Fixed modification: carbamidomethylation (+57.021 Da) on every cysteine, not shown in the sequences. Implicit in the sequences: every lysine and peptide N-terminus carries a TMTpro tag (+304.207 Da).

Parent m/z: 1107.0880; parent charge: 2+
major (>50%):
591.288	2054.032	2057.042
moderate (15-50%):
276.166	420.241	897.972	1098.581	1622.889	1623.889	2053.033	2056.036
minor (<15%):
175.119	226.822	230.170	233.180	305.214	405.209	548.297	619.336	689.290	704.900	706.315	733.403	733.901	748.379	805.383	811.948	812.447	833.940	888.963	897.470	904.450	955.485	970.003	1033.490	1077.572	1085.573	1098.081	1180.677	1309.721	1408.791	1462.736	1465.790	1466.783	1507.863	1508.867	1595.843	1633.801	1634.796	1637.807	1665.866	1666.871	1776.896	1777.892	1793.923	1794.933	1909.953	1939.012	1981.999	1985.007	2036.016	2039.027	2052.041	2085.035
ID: DQAEKEVVDWETR (0.99)
Elemental formula: C84[13C]14H155N21[15N]4O32 | Calculated monoisotopic mass: 2212.1621 Da | Mass error: -0.3 ppm | Share of listed intensity explained: 50% | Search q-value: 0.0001 | Neutral mass: 2212.161 Da | Stretches of unproven order: none
Peak identities: y1+ = 175.119 | y2+ = 276.166 | intact tag = 305.214 | y3+ = 405.209 | b1+ = 420.241 | b2+ = 548.297 | y4+ = 591.288 | b3+ = 619.336 | y5-NH3+ = 689.290 | b7++ = 704.900 | y5+ = 706.315 | y9++ = 733.403 | b4+ = 748.379 | y6+ = 805.383 | b9++ = 811.948 | b9++ isotope = 812.447 | y12-NH3++ = 888.963 | y12++ = 897.470 | y7+ = 904.450 | y8+ = 1033.490 | p-H2O++ = 1098.081 | p-NH3++ = 1098.581 | b5+ = 1180.677 | b6+ = 1309.721 | b7+ = 1408.791 | y9+ = 1465.790 | y9+ isotope = 1466.783 | b8+ = 1507.863 | b8+ isotope = 1508.867 | b9+ = 1622.889 | b9+ isotope = 1623.889 | y11+ = 1665.866 | y11+ isotope = 1666.871 | y12-NH3+ = 1776.896 | y12-NH3+ isotope = 1777.892 | y12+ = 1793.923

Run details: The digest was prepared with trypsin. Mass spectrometer: Orbitrap Fusion Lumos.